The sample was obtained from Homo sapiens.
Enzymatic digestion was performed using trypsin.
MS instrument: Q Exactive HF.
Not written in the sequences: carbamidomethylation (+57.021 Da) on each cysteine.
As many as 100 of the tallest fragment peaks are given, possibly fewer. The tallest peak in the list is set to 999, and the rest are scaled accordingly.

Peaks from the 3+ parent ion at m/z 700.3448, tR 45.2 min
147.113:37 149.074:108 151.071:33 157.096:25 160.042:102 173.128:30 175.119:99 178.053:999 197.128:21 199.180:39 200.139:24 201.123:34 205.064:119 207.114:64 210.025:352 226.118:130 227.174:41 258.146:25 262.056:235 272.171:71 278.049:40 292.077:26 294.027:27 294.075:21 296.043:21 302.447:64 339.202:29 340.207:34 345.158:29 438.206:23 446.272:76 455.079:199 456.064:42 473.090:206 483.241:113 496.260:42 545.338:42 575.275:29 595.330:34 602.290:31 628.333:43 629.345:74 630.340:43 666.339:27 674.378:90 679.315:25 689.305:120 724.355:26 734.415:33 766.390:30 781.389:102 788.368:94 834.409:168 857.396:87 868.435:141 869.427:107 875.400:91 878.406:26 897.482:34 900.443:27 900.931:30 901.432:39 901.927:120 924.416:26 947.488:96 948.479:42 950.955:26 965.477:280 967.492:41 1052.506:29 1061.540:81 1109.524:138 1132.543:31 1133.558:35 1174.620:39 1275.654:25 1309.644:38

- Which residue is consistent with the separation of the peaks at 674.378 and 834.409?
  The match is cysteine (C) with carbamidomethylation: gap 160.031, residue mass 160.031.

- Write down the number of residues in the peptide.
  Residues: 19.

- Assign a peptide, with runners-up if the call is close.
  1. M[Oxidation]GSSTSEKTLNICEVGTIR	99%

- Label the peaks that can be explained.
  175.119  y1
205.064  b2
446.272  y4
545.338  y5
674.378  y6
834.409  y7
947.488  y8
967.492  y18-H2O 2+
1061.540  y9
1174.620  y10
1275.654  y11

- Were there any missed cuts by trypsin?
  missed=1; after K8.

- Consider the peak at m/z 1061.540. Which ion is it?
  The identity of the m/z 1061.540 peak is y9: the last 9 residues (NICEVGTIR), charge 1+.

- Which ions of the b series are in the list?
  b2.